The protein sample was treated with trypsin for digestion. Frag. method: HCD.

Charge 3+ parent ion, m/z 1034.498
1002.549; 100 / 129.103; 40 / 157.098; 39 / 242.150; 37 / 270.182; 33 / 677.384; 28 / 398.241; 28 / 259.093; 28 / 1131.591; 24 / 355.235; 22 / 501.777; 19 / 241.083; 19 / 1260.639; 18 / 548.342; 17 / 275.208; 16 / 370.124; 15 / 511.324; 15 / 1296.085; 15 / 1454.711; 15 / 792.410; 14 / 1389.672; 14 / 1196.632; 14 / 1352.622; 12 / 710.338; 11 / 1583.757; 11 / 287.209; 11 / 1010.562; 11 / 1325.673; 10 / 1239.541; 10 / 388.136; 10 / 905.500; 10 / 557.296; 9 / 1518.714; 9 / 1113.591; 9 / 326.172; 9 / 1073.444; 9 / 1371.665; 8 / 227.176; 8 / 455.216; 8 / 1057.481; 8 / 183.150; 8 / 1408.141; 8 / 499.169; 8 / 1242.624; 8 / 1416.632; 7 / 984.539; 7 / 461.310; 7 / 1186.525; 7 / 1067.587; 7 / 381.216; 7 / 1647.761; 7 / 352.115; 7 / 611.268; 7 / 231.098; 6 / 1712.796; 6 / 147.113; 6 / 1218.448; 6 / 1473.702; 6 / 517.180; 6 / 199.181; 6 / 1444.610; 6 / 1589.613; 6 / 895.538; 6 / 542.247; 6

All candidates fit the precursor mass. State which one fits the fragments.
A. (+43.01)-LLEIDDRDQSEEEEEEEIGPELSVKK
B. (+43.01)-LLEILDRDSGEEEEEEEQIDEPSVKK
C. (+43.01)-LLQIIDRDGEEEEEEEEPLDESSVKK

C = (+43.01)-LLQIIDRDGEEEEEEEEPLDESSVKK.

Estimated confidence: near certain, 99%
Marked peaks: 147.113 y1 | 275.208 y2 | 461.310 y4 | 548.342 y5 | 677.384 y6 | 792.410 y7 | 905.500 y8 | 1002.549 y9 | 501.777 y9(2+) | 1131.591 y10 | 1260.639 y11 | 1389.672 y12 | 1518.714 y13 | 1647.761 y14 | 1239.541 y21(2+) | 1296.085 y22(2+) | 1352.622 y23(2+) | 157.098 b1 | 270.182 b2 | 398.241 b3 | 511.324 b4 | 895.538 b7 | 1010.562 b8 | 1067.587 b9 | 1196.632 b10 | 1325.673 b11 | 1454.711 b12 | 1583.757 b13 | 1712.796 b14 | 984.539 y9-18 | 557.296 y10-18(2+) | 1242.624 y11-18 | 1371.665 y12-18 | 1408.141 y24-17(2+) | 381.216 b3-17 | 129.103 a1 | 199.181 internal-II-28 | 227.176 internal-II | 231.098 internal-EE-28 | 241.083 internal-EE-18 | 242.150 internal-LQ | 259.093 internal-EE | 326.172 internal-PLD | 355.235 internal-LQI | 370.124 internal-EEE-18 | 388.136 internal-EEE | 455.216 internal-EPLD | 517.180 internal-EEEE | 542.247 internal-PLDES